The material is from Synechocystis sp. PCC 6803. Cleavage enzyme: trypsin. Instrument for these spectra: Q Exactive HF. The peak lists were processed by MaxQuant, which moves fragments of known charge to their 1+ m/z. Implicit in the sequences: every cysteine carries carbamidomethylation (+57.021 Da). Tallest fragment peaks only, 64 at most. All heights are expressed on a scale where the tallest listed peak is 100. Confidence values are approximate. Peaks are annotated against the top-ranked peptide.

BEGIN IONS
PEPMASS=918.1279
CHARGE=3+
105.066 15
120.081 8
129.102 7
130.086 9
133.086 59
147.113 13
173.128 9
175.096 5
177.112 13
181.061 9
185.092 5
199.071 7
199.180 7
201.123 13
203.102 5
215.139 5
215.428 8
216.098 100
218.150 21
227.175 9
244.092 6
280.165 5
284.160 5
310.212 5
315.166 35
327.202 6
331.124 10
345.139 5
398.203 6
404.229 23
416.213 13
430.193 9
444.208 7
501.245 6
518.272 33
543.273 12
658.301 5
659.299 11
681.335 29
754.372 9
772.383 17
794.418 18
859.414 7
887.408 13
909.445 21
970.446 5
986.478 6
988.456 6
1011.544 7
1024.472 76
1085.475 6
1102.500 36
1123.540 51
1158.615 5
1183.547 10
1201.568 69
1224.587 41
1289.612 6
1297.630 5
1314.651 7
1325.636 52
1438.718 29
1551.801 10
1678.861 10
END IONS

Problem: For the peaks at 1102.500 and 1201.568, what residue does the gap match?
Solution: Spacing 99.068 -> valine (V), residue mass 99.068.

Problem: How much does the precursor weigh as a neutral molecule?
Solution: The value is 2751.362 Da, the product of (m/z − 1.00728) and 3.

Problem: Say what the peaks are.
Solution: y(1) +K = 147.113 | y(2) +A = 218.150 | y(3) +W = 404.229 | y(4) +N = 518.272 | y(5) +Y = 681.335 | y(6) +L = 794.418 | y(7) +D = 909.445 | y(8) +D = 1024.472 | y(9) +V = 1123.540 | y(10) +T = 1224.587 | y(11) +T = 1325.636 | y(12) +L = 1438.718 | y(13) +I = 1551.801 | b(2) +SQ = 216.098 | b(3) +V = 315.166 | b(4) +T = 416.213 | b(6) +QD = 659.299 | b(7) +L = 772.383 | b(8) +S = 859.414 | b(9) +E = 988.456 | b(10) +N = 1102.500 | b(11) +V = 1201.568 | b(12) +I = 1314.651 | y(1)-H2O = 129.102 | y(1)-NH3 = 130.086 | y(2)-NH3 = 201.123 | y(4)-NH3 = 501.245 | b(2)-NH3 = 199.071 | b(4)-H2O = 398.203 | b(7)-H2O = 754.372 | b(9)-H2O = 970.446 | b(10)-NH3 = 1085.475 | b(11)-H2O = 1183.547 | b(12)-NH3 = 1297.630 | TT-H2O internal = 185.092 | IL-CO internal = 199.180 | TT internal = 203.102 | LT internal = 215.139 | IL internal = 227.175 | QD internal = 244.092 | NVI internal = 327.202 | SEN internal = 331.124 | TQD internal = 345.139 | SENV internal = 430.193 | VTQD internal = 444.208

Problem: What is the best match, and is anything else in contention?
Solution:
1) SQVTQDLSENVILTTVDDLYNWAK (prob. 99%)

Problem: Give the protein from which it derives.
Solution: NAD(P)H-quinone oxidoreductase subunit K 1 (ndhK1, P19050), residues 26 to 49.

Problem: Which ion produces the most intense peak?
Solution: At m/z 216.098: b(2), corresponding to the first 2 residues (SQ), charge 1+.

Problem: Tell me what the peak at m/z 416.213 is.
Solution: m/z: 416.213 | Ion: b(4) | Description: the first 4 residues (SQVT), charge 1+